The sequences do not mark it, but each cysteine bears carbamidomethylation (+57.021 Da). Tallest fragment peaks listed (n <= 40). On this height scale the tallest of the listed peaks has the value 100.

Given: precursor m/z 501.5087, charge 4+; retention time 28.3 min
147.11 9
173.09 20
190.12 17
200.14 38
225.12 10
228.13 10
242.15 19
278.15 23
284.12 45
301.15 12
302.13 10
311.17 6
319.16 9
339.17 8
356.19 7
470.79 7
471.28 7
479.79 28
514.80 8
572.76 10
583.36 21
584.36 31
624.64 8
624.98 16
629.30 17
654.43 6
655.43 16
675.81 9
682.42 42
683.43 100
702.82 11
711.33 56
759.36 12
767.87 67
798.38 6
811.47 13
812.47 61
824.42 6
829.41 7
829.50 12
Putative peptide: LQNIIASRATQYNHDMK - 0.90
PTMs: none
Explained intensity: 30%
Bond coverage: 7 of 16
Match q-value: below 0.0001
Protein: Afadin- and alpha-actinin-binding protein (SSX2IP, Q9Y2D8)
Measured neutral mass: 2002.006 Da
Labelled peaks: y(13)++ at 767.87 | y(12)++ at 711.33 | y(2) at 278.15 | b(2) at 242.15 | internal ATQ at 301.15 | y(13)-NH3++ at 759.36 | y(12)-NH3++ at 702.82 | b(2)-NH3 at 225.12 | y(11)++ at 675.81 | y(1) at 147.11 | b(3)-NH3 at 339.17 | b(3) at 356.19 | y(14)++ at 824.42

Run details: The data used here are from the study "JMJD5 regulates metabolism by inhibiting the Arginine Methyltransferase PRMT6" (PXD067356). Organisms in this study: Homo sapiens and Mus musculus. The sample: genotype: JMJD5 catalytically dead mutant. Digestion enzyme: trypsin. Which instrument and fragmentation? Orbitrap Fusion Lumos and HCD.